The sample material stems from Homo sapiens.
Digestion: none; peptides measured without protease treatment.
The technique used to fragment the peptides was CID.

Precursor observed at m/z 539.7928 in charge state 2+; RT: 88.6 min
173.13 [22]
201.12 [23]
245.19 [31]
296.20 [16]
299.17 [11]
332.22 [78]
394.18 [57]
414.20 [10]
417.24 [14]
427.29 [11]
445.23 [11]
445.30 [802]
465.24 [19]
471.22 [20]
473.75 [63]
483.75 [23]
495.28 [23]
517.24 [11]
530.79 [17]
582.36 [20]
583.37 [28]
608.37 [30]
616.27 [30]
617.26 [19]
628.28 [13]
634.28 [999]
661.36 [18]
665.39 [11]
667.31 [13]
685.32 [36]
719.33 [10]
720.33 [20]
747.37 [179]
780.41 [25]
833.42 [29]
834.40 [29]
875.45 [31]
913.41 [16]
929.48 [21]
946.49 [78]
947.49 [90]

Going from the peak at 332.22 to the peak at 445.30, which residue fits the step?
The spacing comes out at 113.08. That corresponds to leucine or isoleucine (L/I), residue mass 113.08.

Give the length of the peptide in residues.
Length: 10 residues.

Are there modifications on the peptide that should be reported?
No, none to report.

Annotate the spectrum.
245.19 (y2 +LL), 332.22 (y3 +S), 445.30 (y4 +L), 608.37 (y5 +Y), 665.39 (y6 +G), 780.41 (y7 +D), 299.17 (b3 +GIQ), 414.20 (b4 +D), 471.22 (b5 +G), 634.28 (b6 +Y), 747.37 (b7 +L), 834.40 (b8 +S), 947.49 (b9 +L), 427.29 (y4-H2O), 616.27 (b6-H2O), 617.26 (b6-NH3), 929.48 (b9-H2O), 530.79 (precursor-H2O^2), 173.13 (internal LS-CO), 201.12 (internal LS)

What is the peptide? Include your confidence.
GIQDGYLSLL 0.99
Likely interfering peptide: FLLDTADVAL (2+, m/z 539.30): 417.24 (y4), 661.36 (b6), 875.45 (b8), 946.49 (b9)